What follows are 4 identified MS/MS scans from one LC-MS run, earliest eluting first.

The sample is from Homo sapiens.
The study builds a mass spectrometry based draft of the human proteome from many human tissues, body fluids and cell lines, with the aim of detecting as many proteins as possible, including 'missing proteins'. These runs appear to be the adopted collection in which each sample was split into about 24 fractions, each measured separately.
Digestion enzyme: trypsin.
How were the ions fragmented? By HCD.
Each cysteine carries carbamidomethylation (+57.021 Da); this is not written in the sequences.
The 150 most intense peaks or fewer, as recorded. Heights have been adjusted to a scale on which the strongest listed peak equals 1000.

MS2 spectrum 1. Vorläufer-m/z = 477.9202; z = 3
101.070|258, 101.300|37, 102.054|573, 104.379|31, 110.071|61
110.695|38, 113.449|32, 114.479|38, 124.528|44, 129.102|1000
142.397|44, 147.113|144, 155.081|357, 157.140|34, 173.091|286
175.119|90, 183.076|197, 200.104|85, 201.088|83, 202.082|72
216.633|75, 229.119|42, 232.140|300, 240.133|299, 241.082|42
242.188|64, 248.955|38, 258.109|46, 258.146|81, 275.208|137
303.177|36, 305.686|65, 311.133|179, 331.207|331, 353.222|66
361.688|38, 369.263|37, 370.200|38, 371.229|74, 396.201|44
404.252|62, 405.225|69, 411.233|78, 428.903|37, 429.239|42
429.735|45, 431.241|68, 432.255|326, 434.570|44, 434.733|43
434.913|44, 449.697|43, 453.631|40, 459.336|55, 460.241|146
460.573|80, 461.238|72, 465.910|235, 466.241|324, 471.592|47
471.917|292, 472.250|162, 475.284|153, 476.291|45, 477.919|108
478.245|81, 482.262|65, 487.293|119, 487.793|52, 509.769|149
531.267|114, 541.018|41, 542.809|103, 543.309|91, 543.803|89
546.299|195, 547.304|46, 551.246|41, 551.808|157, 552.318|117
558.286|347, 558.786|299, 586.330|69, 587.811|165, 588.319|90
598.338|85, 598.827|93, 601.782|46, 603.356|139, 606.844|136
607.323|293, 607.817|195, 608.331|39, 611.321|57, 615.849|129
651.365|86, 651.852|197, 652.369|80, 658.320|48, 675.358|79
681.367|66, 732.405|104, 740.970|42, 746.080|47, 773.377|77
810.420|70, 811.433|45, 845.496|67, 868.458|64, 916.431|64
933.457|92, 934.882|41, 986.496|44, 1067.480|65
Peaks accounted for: 147.113 = y1 +K, 275.208 = y2 +K, 404.252 = y3 +E, 475.284 = y4 +A, 603.356 = y5 +Q, 732.405 = y6 +E, 487.293 = y8 2+ +KL, 551.808 = y9 2+ +E, 615.849 = y10 2+ +Q, 651.365 = y11 2+ +A, 201.088 = b2 +EA, 129.102 = y1-H2O, 586.330 = y5-NH3, 542.809 = y9-H2O 2+, 606.844 = y10-H2O 2+, 607.323 = y10-NH3 2+, 183.076 = b2-H2O, 311.133 = b3-H2O, 681.367 = b6-H2O, 102.054 = a1, 173.091 = a2, 471.592 = prec-H2O 3+, 471.917 = prec-NH3 3+, 353.222 = internal EKL-H2O, 371.229 = internal EKL, 101.070 = Imm-Q, 472.250 = prec-NH3 3+ 13C, 476.291 = y4 13C, 487.793 = y8 2+ 13C, 543.309 = y9-H2O 2+ 13C
Assignment: EAQEKLEQAEKK as its M+1 isotope [high]
Modifications: none | Chemical formula: C60H103N17O23 | Order not shown by the fragments: K5-L6

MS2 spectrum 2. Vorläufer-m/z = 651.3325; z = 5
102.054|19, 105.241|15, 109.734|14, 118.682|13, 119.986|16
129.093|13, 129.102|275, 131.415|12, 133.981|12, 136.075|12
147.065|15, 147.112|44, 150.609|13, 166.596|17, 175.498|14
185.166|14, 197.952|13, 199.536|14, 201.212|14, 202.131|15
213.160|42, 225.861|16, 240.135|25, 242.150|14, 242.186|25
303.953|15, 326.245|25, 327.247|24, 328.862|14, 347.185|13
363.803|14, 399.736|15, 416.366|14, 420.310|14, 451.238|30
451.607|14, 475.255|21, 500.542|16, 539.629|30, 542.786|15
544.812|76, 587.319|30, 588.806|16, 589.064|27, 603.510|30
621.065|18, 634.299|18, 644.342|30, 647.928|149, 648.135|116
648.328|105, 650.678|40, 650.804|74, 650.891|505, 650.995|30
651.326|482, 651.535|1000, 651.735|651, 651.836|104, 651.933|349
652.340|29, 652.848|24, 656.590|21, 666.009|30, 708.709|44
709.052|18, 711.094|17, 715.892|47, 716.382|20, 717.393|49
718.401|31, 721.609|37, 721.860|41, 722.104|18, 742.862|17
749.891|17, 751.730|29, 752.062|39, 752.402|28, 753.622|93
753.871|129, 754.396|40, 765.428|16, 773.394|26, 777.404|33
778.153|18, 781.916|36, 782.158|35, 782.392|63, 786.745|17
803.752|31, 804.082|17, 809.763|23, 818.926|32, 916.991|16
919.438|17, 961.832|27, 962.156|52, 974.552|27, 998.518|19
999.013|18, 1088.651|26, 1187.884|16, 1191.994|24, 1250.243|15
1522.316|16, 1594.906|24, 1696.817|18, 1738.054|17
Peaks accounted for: 147.112 = y1 +K, 475.255 = y4 +QAE, 717.393 = y6 +LE, 587.319 = y10 2+, 715.892 = y12 2+ +KE, 765.428 = y13 2+ +V, 539.629 = y14 3+ +S, 916.991 = y16 2+ +SE, 998.518 = y17 2+ +Y, 666.009 = y17 3+, 708.709 = y18 3+ +K, 751.730 = y19 3+ +E, 242.186 = b2 +KL, 451.238 = b8 2+, 754.396 = b13 2+, 818.926 = b14 2+ +E, 542.786 = y9-H2O 2+, 647.928 = prec-NH3 5+, 136.075 = Imm-Y, 648.135 = prec-NH3 5+ 13C, 718.401 = y6 13C, 752.062 = y19 3+ 13C, 752.402 = y19 3+ 13C2, 999.013 = y17 2+ 13C
Assignment: KLKGTEDEVEKYSESVKEAQEKLEQAEK [high]
Modifications: none | Chemical formula: C139H230N36O53 | Order not shown by the fragments: K1-L2, K3-E8, K17-E18, A19-K22, L23-E24, Q25-E27

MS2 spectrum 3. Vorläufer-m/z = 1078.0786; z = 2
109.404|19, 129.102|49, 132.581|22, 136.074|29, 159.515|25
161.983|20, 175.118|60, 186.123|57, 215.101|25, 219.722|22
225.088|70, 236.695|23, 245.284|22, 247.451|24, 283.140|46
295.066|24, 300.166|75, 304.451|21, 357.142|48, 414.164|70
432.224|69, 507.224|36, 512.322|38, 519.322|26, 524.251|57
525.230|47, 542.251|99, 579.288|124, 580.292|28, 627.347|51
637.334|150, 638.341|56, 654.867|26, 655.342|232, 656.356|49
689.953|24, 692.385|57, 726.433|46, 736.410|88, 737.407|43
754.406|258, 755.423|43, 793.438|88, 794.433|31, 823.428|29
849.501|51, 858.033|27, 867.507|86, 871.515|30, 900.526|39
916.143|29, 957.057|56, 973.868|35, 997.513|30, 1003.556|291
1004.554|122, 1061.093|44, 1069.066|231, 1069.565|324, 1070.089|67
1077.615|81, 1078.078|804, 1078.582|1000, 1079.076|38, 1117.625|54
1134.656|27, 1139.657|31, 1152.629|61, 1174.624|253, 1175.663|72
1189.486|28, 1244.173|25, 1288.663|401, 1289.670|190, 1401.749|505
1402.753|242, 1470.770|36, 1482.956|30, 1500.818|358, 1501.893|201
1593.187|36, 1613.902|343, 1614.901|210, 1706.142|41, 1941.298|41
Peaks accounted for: 175.118 = y1 +R, 432.224 = y3 +QE, 579.288 = y4 +F, 692.385 = y5 +I, 1003.556 = y8 +PIT, 1174.624 = y10 +GN, 1288.663 = y11 +N, 1401.749 = y12 +I, 1500.818 = y13 +V, 1613.902 = y14 +L, 871.515 = y15 2+ +K, 357.142 = b3 +(ac)-AEN, 414.164 = b4 +G, 542.251 = b5 +K, 655.342 = b6 +L, 754.406 = b7 +V, 867.507 = b8 +I, 225.088 = b2-H2O, 524.251 = b5-H2O, 525.230 = b5-NH3, 637.334 = b6-H2O, 736.410 = b7-H2O, 215.101 = a2, 627.347 = a6, 1069.066 = prec-H2O 2+, 1078.078 = prec 2+, 186.123 = internal GK, 300.166 = internal NGK, 580.292 = y4 13C, 638.341 = b6-H2O 13C, 737.407 = b7-H2O 13C, 1004.554 = y8 13C, 1069.565 = prec-H2O 2+ 13C, 1078.582 = prec 2+ 13C, 1079.076 = prec 2+ 13C2, 1289.670 = y11 13C, 1402.753 = y12 13C, 1614.901 = y14 13C
Assignment: (ac)-AENGKLVINGNPITIFQER [very high]
Modifications: acetylation on the N-terminus | Chemical formula: C95H155N27O30 | Order not shown by the fragments: A1-N3, G10-N11, P12-T14, Q17-E18

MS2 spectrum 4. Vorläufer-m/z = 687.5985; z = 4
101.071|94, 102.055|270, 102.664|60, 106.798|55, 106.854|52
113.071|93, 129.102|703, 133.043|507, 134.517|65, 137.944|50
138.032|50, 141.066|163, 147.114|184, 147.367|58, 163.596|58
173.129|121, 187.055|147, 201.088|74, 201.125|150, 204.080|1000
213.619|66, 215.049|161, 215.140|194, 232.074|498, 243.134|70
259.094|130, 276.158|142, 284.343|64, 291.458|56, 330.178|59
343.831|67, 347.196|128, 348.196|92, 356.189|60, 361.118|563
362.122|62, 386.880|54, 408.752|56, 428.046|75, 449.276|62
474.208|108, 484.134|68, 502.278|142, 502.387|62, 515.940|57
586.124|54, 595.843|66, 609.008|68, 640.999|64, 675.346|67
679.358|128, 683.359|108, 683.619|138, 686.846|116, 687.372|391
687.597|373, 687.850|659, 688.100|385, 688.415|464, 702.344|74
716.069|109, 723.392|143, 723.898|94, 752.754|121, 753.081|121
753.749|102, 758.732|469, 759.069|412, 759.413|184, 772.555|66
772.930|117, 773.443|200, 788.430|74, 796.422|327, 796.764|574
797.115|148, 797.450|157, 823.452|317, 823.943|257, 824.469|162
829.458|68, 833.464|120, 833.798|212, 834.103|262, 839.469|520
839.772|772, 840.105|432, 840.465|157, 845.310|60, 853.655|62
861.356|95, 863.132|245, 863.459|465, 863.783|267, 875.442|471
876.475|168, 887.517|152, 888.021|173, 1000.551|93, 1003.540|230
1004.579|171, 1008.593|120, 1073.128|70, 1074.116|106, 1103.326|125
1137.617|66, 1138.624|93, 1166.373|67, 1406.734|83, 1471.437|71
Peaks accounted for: 147.114 = y1 +K, 276.158 = y2 +E, 347.196 = y3 +A, 675.346 = y6 +EAQ, 788.430 = y7 +L, 875.442 = y8 +S, 1003.540 = y9 +K, 502.278 = y9 2+, 723.392 = y13 2+, 772.930 = y14 2+ +V, 823.452 = y15 2+ +T, 1137.617 = y20 2+, 758.732 = y20 3+, 796.422 = y21 3+ +L, 863.132 = y23 3+ +AE, 232.074 = b2 +CA, 361.118 = b3 +E, 474.208 = b4 +L, 702.344 = b12 2+, 129.102 = y1-H2O, 133.043 = a1, 204.080 = a2, 683.359 = prec-NH3 4+, 101.071 = Imm-Q, 102.055 = Imm-E, 362.122 = b3 13C, 723.898 = y13 2+ 13C, 759.069 = y20 3+ 13C, 863.459 = y23 3+ 13C
Assignment: CAELEEELKTVTNNLKSLEAQAEK [very high]
Modifications: only the fixed ones | Chemical formula: C115H195N31O44S | Order not shown by the fragments: E5-K9, N13-L15, E19-Q21